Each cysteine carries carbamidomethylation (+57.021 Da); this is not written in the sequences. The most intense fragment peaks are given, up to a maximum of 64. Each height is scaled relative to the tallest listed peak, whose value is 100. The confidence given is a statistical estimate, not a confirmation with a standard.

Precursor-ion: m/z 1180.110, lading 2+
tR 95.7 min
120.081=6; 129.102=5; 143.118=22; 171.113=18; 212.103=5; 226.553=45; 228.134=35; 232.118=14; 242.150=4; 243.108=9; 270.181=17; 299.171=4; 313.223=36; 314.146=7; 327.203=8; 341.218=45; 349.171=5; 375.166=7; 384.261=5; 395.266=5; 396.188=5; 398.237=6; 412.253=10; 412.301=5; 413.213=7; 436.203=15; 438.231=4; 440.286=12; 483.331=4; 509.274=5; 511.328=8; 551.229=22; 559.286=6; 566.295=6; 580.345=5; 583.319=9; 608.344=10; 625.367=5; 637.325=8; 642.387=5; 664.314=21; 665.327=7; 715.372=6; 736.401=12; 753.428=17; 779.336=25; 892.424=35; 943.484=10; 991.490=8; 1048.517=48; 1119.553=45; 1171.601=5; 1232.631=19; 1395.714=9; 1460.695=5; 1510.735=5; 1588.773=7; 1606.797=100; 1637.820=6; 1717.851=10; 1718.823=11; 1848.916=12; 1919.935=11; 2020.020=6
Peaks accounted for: y(3) +SDK at 349.171; y(4) +S at 436.203; y(5) +D at 551.229; y(6) +I at 664.314; y(7) +D at 779.336; y(8) +L at 892.424; y(9) +V at 991.490; y(10) +G at 1048.517; y(11) +A at 1119.553; y(12) +L at 1232.631; y(13) +Y at 1395.714; y(15) +PN at 1606.797; y(17) +NQ at 1848.916; y(18) +A at 1919.935; b(2) +AV at 171.113; b(3) +G at 228.134; b(4) +I at 341.218; b(5) +V at 440.286; b(6) +A at 511.328; b(7) +N at 625.367; b(8) +Q at 753.428; y(1)-H2O at 129.102; y(15)-H2O at 1588.773; y(16)-NH3 at 1717.851; b(7)-NH3 at 608.344; b(8)-NH3 at 736.401; a(2) at 143.118; a(4) at 313.223; a(6) at 483.331; precursor-NH3²⁺ at 1171.601; PN internal at 212.103; LAG internal at 242.150; NQ internal at 243.108; VGI internal at 270.181; ANQ internal at 314.146; PNY internal at 375.166; IVAN internal at 398.237; VANQ internal at 413.213; PNYLA internal at 559.286
Best hit: AVGIVANQPNYLAGVLDIDSSDK, probability 99%
PTMs: none; Calculated mass: 2358.2067 Da; Explained intensity: 77%; Bonds covered: 18 of 22; Source protein: Acetyl-CoA carboxylase, carboxyltransferase component (Subunits alpha and beta) (Ferpe_1626, H9UDU2); Protein's organism: Fervidobacterium pennivorans; Order not fixed by the main ion series: A1-V2, P9-N10, S21-K23

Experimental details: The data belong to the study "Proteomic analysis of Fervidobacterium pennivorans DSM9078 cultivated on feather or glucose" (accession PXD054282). Sampled organism(s): Fervidobacterium pennivorans DSM 9078. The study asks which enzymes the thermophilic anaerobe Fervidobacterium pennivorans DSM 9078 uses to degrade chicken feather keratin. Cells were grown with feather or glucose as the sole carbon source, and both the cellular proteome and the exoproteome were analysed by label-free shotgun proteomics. Recorded for this sample: strain: DSM 9078; genome: CP003260. The proteins underwent trypsin digestion. Source instrument: Orbitrap Exploris 480.